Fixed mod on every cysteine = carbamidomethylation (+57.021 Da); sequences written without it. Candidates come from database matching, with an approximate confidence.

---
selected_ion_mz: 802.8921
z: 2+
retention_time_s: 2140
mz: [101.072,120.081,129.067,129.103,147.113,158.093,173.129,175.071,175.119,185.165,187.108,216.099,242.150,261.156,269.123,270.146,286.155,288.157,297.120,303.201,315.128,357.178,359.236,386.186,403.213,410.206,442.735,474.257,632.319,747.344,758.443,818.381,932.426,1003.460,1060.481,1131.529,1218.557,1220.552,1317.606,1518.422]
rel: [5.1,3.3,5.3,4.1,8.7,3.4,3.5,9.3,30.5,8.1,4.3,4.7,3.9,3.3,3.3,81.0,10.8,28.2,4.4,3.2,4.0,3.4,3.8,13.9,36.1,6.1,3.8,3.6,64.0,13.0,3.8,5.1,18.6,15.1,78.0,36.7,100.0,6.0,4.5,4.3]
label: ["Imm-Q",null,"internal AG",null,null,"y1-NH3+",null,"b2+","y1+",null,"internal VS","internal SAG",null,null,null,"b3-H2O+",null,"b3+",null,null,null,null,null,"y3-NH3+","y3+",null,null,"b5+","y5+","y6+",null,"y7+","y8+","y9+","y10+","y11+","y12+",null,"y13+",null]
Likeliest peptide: SSLVSAGANADTQPMR (firm, 99%)
Mods: none
Calculated monoisotopic mass: 1603.7624 Da
Share of listed intensity explained: 86%
Bond coverage: 12 of 15
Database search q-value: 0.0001
Measured neutral mass: 1603.770 Da

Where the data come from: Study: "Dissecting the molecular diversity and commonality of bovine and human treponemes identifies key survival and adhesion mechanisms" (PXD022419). Experimental condition: organism: Treponema sp. T19; material: cell pellet. enzyme=trypsin. Spectrometer: Q Exactive.